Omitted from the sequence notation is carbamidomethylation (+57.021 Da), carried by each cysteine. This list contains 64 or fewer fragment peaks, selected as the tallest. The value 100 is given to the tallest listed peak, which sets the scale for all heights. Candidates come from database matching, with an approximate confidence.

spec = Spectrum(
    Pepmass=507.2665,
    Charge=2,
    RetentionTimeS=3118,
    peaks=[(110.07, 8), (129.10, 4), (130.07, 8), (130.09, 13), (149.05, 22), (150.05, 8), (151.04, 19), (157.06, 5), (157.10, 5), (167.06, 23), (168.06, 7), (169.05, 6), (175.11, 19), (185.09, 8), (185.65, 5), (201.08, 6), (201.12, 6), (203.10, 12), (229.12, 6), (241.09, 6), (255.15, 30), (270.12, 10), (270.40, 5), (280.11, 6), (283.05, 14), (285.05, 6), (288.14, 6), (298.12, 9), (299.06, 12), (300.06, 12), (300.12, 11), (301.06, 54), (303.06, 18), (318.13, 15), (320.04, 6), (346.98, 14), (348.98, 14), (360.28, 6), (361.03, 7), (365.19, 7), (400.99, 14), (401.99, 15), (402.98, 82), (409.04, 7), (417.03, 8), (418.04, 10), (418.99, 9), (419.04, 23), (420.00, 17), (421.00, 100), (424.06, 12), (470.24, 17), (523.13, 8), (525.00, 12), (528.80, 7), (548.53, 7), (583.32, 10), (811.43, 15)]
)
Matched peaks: {"imm. H": 110.07, "a2+": 175.11, "b2-H2O+": 185.09, "b2+": 203.10, "y2+": 255.15, "b3-H2O+": 300.12, "b3+": 318.13, "y3-H2O+": 365.19, "y4+": 470.24, "y5+": 583.32, "y7+": 811.43}
Match: TTDLISQHV [very strong, 99%]
Modified residues: none
Theoretical neutral mass: 1012.5189 Da
Precursor mass error: -0.5 ppm
Backbone bonds with an ion: 5 of 8
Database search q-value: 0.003
Cleavage: one end was not made by the enzyme
Stretches of unproven order: S6-Q7, H8-V9

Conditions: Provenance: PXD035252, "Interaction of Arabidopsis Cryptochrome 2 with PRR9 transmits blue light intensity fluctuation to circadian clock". Taxon: Arabidopsis thaliana. The study asks how blue light intensity reaches the Arabidopsis circadian clock, showing that CRY2 binds the clock protein PRR9 and limits its phosphorylation. Immunoprecipitation-mass spectrometry of PRR9-GFP from blue-light-exposed transgenic seedlings, in biological replicates, was used to map in vivo PRR9 phosphorylation sites. Conditions of this sample: genotype: PRR9:PRR9-GFP transgenic; material: seedlings; treatment: blue light 40 µmol m-2 s-1; time: 5 h blue light from ZT0 (ZT5); medium: MS medium with 3% sucrose; extract: GFP-Trap immunoprecipitation of PRR9-GFP, on-bead trypsin digest. Peptides were generated by digestion with trypsin. Run on Orbitrap Fusion Lumos, fragmented with HCD.